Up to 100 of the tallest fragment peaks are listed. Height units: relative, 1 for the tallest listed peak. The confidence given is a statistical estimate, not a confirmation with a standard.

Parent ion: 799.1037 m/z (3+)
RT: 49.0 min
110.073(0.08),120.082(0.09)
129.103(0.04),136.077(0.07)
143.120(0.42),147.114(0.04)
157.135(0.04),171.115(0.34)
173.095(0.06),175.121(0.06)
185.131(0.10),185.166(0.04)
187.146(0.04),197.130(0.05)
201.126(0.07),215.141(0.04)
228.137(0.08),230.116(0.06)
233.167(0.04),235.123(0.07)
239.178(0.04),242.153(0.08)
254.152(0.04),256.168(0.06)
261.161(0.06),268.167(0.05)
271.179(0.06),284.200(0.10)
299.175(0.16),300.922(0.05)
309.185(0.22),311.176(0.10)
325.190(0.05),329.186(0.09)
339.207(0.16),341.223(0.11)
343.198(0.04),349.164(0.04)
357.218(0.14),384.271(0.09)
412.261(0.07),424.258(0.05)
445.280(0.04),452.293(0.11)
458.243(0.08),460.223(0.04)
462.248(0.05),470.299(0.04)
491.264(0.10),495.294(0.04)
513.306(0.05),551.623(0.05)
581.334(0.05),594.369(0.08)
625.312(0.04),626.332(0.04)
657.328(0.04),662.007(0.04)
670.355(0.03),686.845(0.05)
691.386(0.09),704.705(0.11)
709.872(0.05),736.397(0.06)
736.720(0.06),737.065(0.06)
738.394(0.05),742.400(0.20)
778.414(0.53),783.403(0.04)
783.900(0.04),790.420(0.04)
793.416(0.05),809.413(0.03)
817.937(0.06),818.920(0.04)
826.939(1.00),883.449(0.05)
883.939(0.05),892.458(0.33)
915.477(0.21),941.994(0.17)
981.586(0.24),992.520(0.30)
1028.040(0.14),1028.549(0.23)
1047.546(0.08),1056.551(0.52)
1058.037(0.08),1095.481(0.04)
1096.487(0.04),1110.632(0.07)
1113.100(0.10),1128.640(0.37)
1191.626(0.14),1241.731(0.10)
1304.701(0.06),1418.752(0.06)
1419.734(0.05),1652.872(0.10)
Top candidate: GIIGATVMPHNLYLHSSISQTR
Confidence: very high, 99%
Modifications: none | Chemical formula: C105H171N31O31S | Theoretical neutral mass: 2394.2478 Da
Annotation: 826.939 = y14²⁺, 778.414 = y7, 1056.551 = y19²⁺, 143.120 = a2, 171.115 = b2, 892.458 = y15²⁺, 992.520 = y17²⁺, 1028.549 = y18²⁺+i, 915.477 = y8, 742.400 = y20³⁺, 941.994 = y16²⁺, 1028.040 = y18²⁺, 1191.626 = y10, 704.705 = y19³⁺, 341.223 = b4, 1652.872 = y14, 311.176 = int. ISQ-H2O, 1113.100 = y20²⁺, 491.264 = y4, 284.200 = b3, 329.186 = int. ISQ, 691.386 = y6, 594.369 = b7-H2O, 458.243 = y8²⁺, 110.073 = imm H, 228.137 = int. NL, 1047.546 = y19-H2O²⁺, 242.153 = int. IGA, 136.077 = imm Y, 235.123 = int. PH, 201.126 = int. TV, 412.261 = b5, 173.095 = int. AT, 817.937 = y14-H2O²⁺, 175.121 = y1, 1418.752 = y12, 1304.701 = y11, 230.116 = int. QT, 793.416 = precursor-NH3³⁺, 513.306 = b6, 883.939 = y15-NH3²⁺, 883.449 = y15-H2O²⁺, 495.294 = b6-H2O, 349.164 = int. PHN

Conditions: The sample: material: bacterial cells; medium: meat simulation medium; time: exponential growth phase. Peptides were generated by digestion with trypsin. MS2 spectra: HCD, acquired on Q Exactive HF-X.